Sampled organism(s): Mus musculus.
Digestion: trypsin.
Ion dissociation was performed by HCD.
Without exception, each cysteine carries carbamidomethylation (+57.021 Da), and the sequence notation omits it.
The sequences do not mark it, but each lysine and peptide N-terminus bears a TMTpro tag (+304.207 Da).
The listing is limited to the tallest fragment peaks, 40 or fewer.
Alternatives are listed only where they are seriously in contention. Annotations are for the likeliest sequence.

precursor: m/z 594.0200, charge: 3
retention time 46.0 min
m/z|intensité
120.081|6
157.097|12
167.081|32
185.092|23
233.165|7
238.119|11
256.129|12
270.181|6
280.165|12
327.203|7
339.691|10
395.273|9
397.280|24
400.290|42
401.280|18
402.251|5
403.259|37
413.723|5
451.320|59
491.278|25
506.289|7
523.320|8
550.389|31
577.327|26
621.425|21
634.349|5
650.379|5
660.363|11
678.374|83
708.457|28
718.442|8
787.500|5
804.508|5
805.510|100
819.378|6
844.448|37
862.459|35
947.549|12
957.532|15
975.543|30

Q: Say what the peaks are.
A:
ion	m/z
y1 +K	451.320
y2 +V	550.389
y3 +A	621.425
y4 +S	708.457
y5 +P	805.510
y5^2	403.259
b2 +SN	506.289
b3 +A	577.327
b4 +T	678.374
b6 +PS	862.459
b7 +I	975.543
y5-18	787.500
b4-18	660.363
b6-18	844.448
b7-18	957.532
a4	650.379
a7	947.549
internal PS-28	157.097
internal PS-18	167.081
internal PS	185.092
internal PSA-18	238.119
internal PSA	256.129

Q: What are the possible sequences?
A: SNATPSIPSAVK [secure, 99%]